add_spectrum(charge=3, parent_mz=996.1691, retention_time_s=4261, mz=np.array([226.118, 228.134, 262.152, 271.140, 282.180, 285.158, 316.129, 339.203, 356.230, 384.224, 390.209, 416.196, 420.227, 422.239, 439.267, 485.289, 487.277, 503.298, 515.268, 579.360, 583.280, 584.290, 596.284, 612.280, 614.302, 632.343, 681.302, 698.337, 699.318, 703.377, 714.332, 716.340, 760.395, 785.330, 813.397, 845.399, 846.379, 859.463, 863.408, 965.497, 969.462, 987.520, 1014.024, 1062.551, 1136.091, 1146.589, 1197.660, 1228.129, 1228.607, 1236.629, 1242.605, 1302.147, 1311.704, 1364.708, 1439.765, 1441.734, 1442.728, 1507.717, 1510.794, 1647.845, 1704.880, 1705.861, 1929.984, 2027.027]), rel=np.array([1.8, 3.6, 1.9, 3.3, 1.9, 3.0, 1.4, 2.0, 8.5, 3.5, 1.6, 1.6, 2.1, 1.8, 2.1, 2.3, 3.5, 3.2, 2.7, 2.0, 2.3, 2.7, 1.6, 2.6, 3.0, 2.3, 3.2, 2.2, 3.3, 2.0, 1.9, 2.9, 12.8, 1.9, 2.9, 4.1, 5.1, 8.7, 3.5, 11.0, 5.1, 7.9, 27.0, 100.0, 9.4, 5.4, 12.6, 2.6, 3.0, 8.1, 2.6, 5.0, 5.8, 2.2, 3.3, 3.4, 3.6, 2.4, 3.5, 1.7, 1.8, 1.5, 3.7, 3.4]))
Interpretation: GVGGLMNSFPPPQGHAQNPLQVGAELQSR [almost certain, 99%]
Formula: C129H204N40O40S; Calculated mass: 2985.4879 Da; Bond coverage: 21 of 28; Source protein: Myc-associated zinc finger protein (Maz, P56671); Protein positions: 23-51; Organism: Mus musculus; Order taken from the database: G1-G4, N7-S8, P12-Q13, P19-L20, S28-R29
Assignments: 226.118 is internal-PQ, 228.134 is internal-QV, 262.152 is y2, 271.140 is b4, 285.158 is internal-QVG, 339.203 is internal-PLQ, 356.230 is a5, 384.224 is b5, 390.209 is y3, 416.196 is internal-GLMN, 420.227 is internal-PPPQ, 485.289 is y4-18, 503.298 is y4, 515.268 is b6, 612.280 is b7-17, 614.302 is internal-PPPQGH, 632.343 is y5, 698.337 is b8-18, 699.318 is b8-17, 703.377 is y6, 716.340 is b8, 760.395 is y7, 845.399 is b9-18, 846.379 is b9-17, 859.463 is y8, 863.408 is b9, 965.497 is y18^2, 987.520 is y9, 1014.024 is y19^2, 1062.551 is y20^2, 1136.091 is y21^2, 1197.660 is y11, 1228.129 is y23-17^2, 1236.629 is y23^2, 1242.605 is b25^2, 1302.147 is y24^2, 1311.704 is y12, 1439.765 is y13, 1510.794 is y14, 1647.845 is y15, 1704.880 is y16, 1929.984 is y18, 2027.027 is y19

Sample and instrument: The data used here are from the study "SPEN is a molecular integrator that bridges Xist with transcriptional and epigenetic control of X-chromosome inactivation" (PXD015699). The specimen is from Mus musculus. The sample: material: nuclear extract; extract: GFP-trap immunoprecipitate. The protein sample was treated with trypsin for digestion. How were the spectra acquired? On Q Exactive HF-X, using HCD.